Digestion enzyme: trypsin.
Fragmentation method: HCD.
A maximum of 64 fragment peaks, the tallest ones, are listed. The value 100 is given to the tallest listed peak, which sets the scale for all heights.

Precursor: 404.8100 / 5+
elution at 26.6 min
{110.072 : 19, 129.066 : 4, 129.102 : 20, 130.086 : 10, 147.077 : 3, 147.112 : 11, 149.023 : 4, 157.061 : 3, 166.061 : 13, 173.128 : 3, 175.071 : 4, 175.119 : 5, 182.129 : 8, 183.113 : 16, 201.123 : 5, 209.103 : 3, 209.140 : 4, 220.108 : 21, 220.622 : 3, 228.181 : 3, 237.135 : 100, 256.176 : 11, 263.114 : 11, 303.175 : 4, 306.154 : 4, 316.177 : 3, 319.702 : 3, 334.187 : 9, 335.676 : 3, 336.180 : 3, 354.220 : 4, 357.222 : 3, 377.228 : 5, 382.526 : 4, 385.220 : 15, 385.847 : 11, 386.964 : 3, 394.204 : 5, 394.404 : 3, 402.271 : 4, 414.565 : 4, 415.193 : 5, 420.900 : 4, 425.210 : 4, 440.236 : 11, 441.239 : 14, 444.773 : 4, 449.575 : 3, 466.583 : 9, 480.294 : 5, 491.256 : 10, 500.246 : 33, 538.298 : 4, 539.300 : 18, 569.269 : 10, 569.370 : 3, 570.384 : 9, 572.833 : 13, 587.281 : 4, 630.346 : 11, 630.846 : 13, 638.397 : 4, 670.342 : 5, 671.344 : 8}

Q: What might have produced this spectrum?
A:
#1 RVEDSSSN[Deamidated]GQAHIHVVGVK [high, 98%]

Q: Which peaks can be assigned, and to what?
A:
imm(H)	110.072
y1-18	129.102
y1-17	130.086
y1	147.112
a2	228.181
b2	256.176
y6^2	319.702
a3	357.222
b3	385.220
y4	402.271
y8^2	444.773
y13^3	449.575
y9^2	480.294
b4	500.246
b5-18	569.269
y11^2	572.833
b5	587.281
y12^2	630.346
y12^2 M+1	630.846
y6	638.397

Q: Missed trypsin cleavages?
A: Yes, 1: after R1.

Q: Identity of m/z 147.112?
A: m/z 147.112, ion y1, the last residue (K), charge 1+.

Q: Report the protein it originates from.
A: AT-rich interactive domain-containing protein 2 (ARID2, Q68CP9), residues 582 to 600.

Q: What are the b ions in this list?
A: b2, b3, b4 and b5.